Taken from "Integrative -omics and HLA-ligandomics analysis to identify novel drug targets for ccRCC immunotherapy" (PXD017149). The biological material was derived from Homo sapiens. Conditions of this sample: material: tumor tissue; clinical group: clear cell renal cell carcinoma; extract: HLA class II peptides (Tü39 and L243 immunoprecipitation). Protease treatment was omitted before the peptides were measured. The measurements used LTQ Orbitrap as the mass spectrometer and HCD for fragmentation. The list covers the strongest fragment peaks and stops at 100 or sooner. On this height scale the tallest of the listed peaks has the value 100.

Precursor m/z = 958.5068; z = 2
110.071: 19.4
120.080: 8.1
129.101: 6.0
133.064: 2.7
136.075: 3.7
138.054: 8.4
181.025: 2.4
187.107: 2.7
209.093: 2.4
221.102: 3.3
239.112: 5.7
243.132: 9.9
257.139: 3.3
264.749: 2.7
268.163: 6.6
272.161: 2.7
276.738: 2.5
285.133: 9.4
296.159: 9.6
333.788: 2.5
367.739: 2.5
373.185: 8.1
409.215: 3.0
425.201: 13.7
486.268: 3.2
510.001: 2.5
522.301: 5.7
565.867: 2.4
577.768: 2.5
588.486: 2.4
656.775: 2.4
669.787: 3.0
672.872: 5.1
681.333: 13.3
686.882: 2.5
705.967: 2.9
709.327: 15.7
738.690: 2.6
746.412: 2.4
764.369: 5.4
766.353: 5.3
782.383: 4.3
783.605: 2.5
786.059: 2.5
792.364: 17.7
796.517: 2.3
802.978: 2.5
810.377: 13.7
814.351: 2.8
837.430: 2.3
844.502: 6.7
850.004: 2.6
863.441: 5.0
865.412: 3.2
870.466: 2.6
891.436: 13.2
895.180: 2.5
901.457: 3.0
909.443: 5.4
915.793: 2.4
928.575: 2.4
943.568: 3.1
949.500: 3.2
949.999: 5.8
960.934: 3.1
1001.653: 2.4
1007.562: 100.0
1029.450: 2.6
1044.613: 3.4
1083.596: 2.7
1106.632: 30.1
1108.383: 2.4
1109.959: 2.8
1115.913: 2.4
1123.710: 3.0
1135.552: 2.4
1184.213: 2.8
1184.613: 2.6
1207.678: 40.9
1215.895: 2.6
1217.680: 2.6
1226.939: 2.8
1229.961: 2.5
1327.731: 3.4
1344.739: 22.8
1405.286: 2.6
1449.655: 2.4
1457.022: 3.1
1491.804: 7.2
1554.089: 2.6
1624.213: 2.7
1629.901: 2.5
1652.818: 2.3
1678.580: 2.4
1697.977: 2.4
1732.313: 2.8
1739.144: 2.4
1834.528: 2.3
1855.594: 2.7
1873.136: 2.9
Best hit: (-17.03)-QALEFHTVPFQLLARY
Certainty: very high, 99%
PTMs: cyclisation to pyroglutamate on the N-terminus; Molecular formula: C92H134N22O23; Calculated mass: 1914.9992 Da; Precursor error: -0.1 ppm; Protein: Galectin-3-binding protein (LGALS3BP, Q08380); Location: 379-394; Measured neutral mass: 1914.999 Da; Order taken from the database: Q1-L3, P9-L12, A14-Y16
Fragment ions:
110.071 → immonium H
120.080 → immonium F
136.075 → immonium Y
221.102 → int. HT-H2O
239.112 → int. HT
243.132 → int. LE
257.139 → int. FH-CO
268.163 → a3
285.133 → int. FH
296.159 → b3
373.185 → int. PFQ
409.215 → y3
425.201 → b4
486.268 → int. PFQL
522.301 → y4
672.872 → y11^2
681.333 → a6
709.327 → b6
746.412 → y12^2
782.383 → a7
792.364 → b7-H2O
810.377 → b7
891.436 → b8-H2O
909.443 → b8
949.500 → precursor-H2O^2
949.999 → precursor-H2O^2 iso1
1007.562 → y8
1106.632 → y9
1135.552 → b10-H2O
1207.678 → y10
1344.739 → y11
1491.804 → y12